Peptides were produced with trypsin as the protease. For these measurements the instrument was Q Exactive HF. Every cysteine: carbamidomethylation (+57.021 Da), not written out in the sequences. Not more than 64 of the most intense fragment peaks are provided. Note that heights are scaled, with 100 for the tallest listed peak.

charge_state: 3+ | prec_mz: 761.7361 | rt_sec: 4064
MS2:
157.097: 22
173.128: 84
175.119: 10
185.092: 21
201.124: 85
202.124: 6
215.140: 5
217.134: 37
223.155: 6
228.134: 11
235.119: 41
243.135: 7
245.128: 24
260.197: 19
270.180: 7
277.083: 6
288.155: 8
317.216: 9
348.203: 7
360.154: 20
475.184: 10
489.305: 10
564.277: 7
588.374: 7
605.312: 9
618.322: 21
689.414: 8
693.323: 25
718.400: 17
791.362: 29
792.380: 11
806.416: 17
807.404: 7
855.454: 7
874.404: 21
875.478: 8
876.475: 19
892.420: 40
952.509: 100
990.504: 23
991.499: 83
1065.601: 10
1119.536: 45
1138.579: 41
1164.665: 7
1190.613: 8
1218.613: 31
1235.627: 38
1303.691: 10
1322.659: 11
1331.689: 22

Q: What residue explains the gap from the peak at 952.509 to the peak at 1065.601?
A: The difference is 113.092, which corresponds to leucine or isoleucine (L/I), residue mass 113.084.

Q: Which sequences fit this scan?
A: RGEYLGDTVQVIPHITDEIK
Certainty: secure, 99%

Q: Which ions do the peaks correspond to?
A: 952.509 = y8, 991.499 = b9, 1119.536 = b10, 892.420 = b8, 1218.613 = b11, 791.362 = b7, 693.323 = internal-PHITDE, 1331.689 = b12, 874.404 = b8-H2O, 260.197 = y2, 718.400 = y6, 1065.601 = y9, 605.312 = y5, 1190.613 = a11, 855.454 = y7, 564.277 = internal-PHITD, 1164.665 = y10, 348.203 = internal-IPH

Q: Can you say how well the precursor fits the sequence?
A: Theoretical m/z = 761.7375, thus error = -1.8 ppm.

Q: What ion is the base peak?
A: You are looking at y8 at m/z 952.509, which corresponds to the last 8 residues (PHITDEIK), charge 1+.